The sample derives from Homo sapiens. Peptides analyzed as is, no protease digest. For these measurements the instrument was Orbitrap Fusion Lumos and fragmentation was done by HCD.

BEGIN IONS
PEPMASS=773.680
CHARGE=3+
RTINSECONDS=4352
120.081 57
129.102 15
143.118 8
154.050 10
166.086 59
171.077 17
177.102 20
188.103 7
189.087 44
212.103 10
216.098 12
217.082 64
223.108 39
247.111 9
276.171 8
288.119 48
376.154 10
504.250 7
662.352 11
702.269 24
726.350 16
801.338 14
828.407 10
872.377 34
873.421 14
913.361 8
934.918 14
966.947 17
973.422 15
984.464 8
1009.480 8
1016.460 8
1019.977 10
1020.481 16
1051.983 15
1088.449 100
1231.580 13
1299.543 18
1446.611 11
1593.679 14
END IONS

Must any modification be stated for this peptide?
Yes. To be listed: oxidation on M16.

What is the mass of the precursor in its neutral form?
The calculation (m/z − 1.00728) × 3 returns 2318.018 Da.

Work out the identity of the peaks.
y1 at 166.086; y2 at 223.108; y6 at 726.350; y7 at 873.421; y8 at 1020.481; y10 at 1231.580; y17++ at 1016.460; y18++ at 1051.983; b2 at 217.082; b3 at 288.119; b9 at 973.422; b10 at 1088.449; b12 at 1299.543; b13 at 1446.611; b14 at 1593.679; b16++ at 934.918; y6-CH4SO at 662.352; y17-CH4SO++ at 984.464; y18-CH4SO++ at 1019.977; a2 at 189.087; int PN at 212.103; int M(ox)V at 247.111; int FK at 276.171; int M(ox)VE at 376.154; int KM(ox)VE at 504.250; immonium F at 120.081

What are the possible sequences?
SEAVADREDDPNFFKM(ox)VEGF
Estimated probability: 99%

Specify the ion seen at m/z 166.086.
Assignment for m/z 166.086: y1, i.e. the last residue (F), charge 1+.